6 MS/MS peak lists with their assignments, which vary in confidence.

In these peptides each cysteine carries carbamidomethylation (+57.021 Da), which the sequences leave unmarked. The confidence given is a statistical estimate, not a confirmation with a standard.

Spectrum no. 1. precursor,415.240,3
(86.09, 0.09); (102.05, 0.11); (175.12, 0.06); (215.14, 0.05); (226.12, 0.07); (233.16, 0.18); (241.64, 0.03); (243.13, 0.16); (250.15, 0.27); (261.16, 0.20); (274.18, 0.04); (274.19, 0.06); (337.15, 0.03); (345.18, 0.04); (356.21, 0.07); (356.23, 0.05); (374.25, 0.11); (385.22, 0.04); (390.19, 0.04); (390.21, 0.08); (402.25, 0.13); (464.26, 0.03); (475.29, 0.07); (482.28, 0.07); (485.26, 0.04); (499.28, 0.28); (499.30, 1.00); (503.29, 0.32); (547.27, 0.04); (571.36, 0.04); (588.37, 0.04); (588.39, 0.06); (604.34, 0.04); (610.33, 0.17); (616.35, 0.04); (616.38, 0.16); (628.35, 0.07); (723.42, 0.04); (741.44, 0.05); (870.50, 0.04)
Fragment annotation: {"233.16": "a2", "241.64": "y4-NH3^2", "243.13": "int LE", "250.15": "y4^2", "261.16": "b2", "274.19": "y2", "356.23": "b3-H2O", "374.25": "b3", "385.22": "y3-NH3", "390.21": "int FLE", "402.25": "y3", "482.28": "y4-NH3", "485.26": "int LELE", "499.30": "y4", "503.29": "b4", "588.37": "a5", "610.33": "y5-H2O", "616.38": "b5", "628.35": "y5", "723.42": "y6-H2O", "741.44": "y6"}
Suggested sequence: LFLELEPQVR
Conf.: very high, 99%
Alternative assignments: none close
Bonds covered: 7 of 9

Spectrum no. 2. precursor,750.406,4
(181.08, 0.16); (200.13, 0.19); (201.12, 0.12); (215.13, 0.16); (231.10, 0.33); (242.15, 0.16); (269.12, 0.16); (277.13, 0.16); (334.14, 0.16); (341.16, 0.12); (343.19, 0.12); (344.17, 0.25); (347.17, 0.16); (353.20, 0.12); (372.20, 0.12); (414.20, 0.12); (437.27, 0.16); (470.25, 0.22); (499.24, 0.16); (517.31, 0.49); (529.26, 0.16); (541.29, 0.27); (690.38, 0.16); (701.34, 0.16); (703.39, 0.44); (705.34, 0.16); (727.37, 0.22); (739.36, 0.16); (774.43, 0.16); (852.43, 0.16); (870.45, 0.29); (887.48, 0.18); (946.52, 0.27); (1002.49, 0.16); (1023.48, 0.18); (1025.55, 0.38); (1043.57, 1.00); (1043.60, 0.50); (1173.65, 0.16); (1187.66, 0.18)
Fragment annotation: {"231.10": "b2", "242.15": "int QL", "343.19": "y6-H2O^2", "347.17": "int FQA", "414.20": "int IGDQ", "517.31": "y5", "703.39": "y6", "739.36": "b7-H2O", "774.43": "y7", "870.45": "b8", "946.52": "y9", "1025.55": "y10-H2O", "1043.57": "y10"}
Suggested sequence: TELIGDQLAQLNTVFQALPTAAWGATLR
Conf.: high, 90%
Alternative assignments: none close
Bonds covered: 7 of 27

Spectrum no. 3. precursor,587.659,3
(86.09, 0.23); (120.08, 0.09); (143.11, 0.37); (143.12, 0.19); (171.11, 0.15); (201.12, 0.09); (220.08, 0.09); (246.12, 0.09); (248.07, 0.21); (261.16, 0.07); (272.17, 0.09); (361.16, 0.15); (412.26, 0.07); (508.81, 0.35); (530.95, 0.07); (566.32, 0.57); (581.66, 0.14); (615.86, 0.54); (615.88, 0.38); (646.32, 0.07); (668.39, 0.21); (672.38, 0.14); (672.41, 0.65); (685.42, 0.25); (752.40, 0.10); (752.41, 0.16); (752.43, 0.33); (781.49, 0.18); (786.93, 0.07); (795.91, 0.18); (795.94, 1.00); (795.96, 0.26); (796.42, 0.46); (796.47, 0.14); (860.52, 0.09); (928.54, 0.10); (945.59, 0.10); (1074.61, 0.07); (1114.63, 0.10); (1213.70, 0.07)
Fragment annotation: {"120.08": "Imm-F", "143.12": "a2", "261.16": "int FL", "272.17": "y2", "508.81": "y9^2", "530.95": "y14^3", "566.32": "y10^2", "581.66": "p-H2O^3", "615.86": "y11^2", "668.39": "y6-NH3", "672.41": "y12^2", "685.42": "y6", "752.41": "y13^2", "786.93": "y14-H2O^2", "795.94": "y14^2", "928.54": "y8-NH3", "1114.63": "y10-NH3"}
Suggested sequence: GISCLVDAFLGISRPR
Conf.: high, 90%
Alternative assignments: none close
Bonds covered: 8 of 15

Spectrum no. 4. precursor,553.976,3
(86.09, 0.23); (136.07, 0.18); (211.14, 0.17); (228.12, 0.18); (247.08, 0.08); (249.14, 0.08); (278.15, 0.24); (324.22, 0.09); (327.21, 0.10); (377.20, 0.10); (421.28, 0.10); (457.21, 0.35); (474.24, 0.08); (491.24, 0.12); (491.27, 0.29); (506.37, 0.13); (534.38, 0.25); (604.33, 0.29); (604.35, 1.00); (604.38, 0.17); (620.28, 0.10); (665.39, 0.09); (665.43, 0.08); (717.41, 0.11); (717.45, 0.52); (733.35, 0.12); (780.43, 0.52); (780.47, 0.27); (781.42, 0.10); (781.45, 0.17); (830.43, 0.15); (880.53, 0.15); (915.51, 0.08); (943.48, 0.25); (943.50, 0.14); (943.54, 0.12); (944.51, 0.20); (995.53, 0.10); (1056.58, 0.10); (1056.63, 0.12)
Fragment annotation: {"327.21": "int LNV", "421.28": "b4", "474.24": "y4-NH3", "491.27": "y4", "604.35": "y5", "665.39": "b6", "780.43": "b7", "943.50": "b8", "995.53": "y8", "1056.58": "b9"}
Suggested sequence: IPIPLMDYILNVMK
Conf.: high, 90%
Alternative assignments: none close
Bonds covered: 6 of 13

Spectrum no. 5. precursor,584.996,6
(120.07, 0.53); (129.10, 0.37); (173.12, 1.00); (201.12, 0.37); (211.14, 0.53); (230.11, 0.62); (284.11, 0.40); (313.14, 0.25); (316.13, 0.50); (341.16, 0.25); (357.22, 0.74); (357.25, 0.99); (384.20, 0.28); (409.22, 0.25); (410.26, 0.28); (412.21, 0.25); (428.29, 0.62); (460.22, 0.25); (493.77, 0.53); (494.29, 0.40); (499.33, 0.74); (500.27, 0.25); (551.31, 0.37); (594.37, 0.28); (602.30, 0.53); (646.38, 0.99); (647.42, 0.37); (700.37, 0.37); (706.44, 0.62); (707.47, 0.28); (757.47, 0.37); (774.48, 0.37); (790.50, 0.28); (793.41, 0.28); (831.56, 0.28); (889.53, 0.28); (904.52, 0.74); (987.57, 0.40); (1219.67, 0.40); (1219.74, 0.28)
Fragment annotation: {"357.25": "y3", "428.29": "y4", "493.77": "y9^2", "499.33": "y5", "646.38": "y6", "700.37": "b13-H2O^2"}
Suggested sequence: SLDPSNLEHLITPLVTIGHIALLAPDQFAAPLK
Conf.: low, 60%
Alternative assignments: none close

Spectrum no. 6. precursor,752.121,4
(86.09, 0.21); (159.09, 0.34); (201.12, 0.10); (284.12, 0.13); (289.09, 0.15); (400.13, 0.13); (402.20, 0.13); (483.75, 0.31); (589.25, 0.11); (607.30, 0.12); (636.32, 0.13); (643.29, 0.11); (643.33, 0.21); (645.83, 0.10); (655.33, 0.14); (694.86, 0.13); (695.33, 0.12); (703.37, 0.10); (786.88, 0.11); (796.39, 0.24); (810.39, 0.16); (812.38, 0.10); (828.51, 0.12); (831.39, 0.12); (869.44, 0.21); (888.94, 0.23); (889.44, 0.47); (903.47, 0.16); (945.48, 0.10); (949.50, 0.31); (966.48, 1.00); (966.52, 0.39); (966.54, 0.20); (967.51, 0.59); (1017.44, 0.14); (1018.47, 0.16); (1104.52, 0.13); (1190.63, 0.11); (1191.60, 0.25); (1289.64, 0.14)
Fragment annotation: {"284.12": "b3-NH3", "483.75": "y8^2", "589.25": "b5", "636.32": "y11-H2O^2", "643.33": "y5", "694.86": "y12^2", "786.88": "y14-H2O^2", "831.39": "b7", "869.44": "y7", "888.94": "y15^2", "889.44": "y15^2 13C", "945.48": "y16^2", "966.48": "y8", "1017.44": "b9", "1289.64": "y11"}
Suggested sequence: ATQCQLEADVLWSDVVSHPPEGPWQR
Conf.: high, 90%
Alternative assignments: none close
Bonds covered: 10 of 25

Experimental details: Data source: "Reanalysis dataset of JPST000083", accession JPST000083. The specimen is from Homo sapiens. Proteins were proteolysed with trypsin. Spectrometer: TripleTOF 5600.